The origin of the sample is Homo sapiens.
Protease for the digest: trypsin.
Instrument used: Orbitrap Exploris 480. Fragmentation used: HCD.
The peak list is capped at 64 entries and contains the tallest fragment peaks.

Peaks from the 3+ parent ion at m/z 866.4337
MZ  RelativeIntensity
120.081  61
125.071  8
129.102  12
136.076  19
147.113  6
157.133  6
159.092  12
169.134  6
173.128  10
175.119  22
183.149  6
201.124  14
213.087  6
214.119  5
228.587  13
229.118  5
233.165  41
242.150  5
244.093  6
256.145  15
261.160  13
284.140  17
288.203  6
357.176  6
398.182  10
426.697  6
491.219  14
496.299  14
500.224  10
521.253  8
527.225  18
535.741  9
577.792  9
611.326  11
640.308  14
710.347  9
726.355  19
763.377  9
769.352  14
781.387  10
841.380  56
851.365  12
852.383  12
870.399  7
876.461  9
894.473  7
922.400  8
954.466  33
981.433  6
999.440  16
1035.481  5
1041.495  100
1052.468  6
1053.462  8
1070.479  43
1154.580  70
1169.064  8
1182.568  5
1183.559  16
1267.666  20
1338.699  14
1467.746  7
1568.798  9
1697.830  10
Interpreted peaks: {"175.119": "y1 +R", "288.203": "y2 +L", "496.299": "y4 +AH", "611.326": "y5 +D", "726.355": "y6 +D", "841.380": "y7 +D", "954.466": "y8 +I", "1041.495": "y9 +S", "521.253": "y9^2+", "1154.580": "y10 +L", "577.792": "y10^2+", "1267.666": "y11 +I", "1338.699": "y12 +A", "1467.746": "y13 +E", "1568.798": "y14 +T", "1697.830": "y15 +E", "1169.064": "y20^2+", "261.160": "b2 +FL", "233.165": "a2", "173.128": "int. LS-CO", "201.124": "int. LS", "229.118": "int. ID", "244.093": "int. NE", "256.145": "int. PW-CO", "284.140": "int. PW", "357.176": "int. NEI", "398.182": "int. PWN", "527.225": "int. PWNE", "640.308": "int. PWNEI", "769.352": "int. PWNEIE", "120.081": "immonium F", "159.092": "immonium W"}
Likeliest peptide: FLPWNEIETEAILSIDDDAHLR (confident)
Modifications: none
Calculated monoisotopic mass: 2596.2809 Da
Mass error: -0.6 ppm
Intensity explained: 68%
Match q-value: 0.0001
Measured neutral mass: 2596.279 Da
Order taken from the database: F1-L2, P3-I7, A19-H20